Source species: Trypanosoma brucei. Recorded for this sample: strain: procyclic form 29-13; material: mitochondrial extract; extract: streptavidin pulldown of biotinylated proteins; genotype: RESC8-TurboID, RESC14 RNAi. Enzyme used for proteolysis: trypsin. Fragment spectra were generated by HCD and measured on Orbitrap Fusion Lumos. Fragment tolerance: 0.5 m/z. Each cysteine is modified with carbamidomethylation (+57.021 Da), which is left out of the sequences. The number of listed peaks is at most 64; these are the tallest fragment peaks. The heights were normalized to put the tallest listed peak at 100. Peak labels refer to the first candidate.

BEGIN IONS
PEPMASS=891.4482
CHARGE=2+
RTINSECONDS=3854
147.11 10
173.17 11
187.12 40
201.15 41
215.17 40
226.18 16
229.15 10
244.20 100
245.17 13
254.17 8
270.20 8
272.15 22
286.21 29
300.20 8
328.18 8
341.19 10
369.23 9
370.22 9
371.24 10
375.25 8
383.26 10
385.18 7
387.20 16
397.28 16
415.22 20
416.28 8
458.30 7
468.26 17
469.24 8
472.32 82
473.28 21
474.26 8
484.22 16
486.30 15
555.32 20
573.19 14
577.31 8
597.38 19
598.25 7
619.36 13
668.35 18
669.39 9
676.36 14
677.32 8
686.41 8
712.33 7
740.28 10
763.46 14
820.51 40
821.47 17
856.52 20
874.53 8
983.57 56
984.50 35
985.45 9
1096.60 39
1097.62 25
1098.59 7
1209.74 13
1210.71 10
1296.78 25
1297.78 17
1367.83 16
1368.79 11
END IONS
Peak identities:
| m/z | ion |
|---|---|
| 147.11 | y1 |
| 244.20 | y2 |
| 375.25 | y3 |
| 472.32 | y4 |
| 619.36 | y5 |
| 676.36 | y6 |
| 763.46 | y7 |
| 820.51 | y8 |
| 983.57 | y9 |
| 1096.60 | y10 |
| 1209.74 | y11 |
| 1296.78 | y12 |
| 1367.83 | y13 |
| 215.17 | b2 |
| 286.21 | b3 |
| 415.22 | b4 |
| 486.30 | b5 |
| 573.19 | b6 |
| 686.41 | b7 |
| 226.18 | y2-H2O |
| 397.28 | b4-H2O |
| 468.26 | b5-H2O |
| 555.32 | b6-H2O |
| 668.35 | b7-H2O |
| 187.12 | a2 |
| 387.20 | a4 |
| 458.30 | a5 |
| 416.28 | b4 13C |
| 473.28 | y4 13C |
| 669.39 | b7-H2O 13C |
| 677.32 | y6 13C |
| 821.47 | y8 13C |
| 984.50 | y9 13C |
| 1097.62 | y10 13C |
| 1210.71 | y11 13C |
| 1297.78 | y12 13C |
| 1368.79 | y13 13C |
Shortlist:
1. DVAEASLIYGSGFPMPK (prob. 99%)
Molecular formula: C81H124N18O25S
Calculated monoisotopic mass: 1780.8706 Da
Precursor error: +6.3 ppm
Explained intensity: 74%
Organism: Trypanosoma brucei
Order not shown by the fragments: D1-V2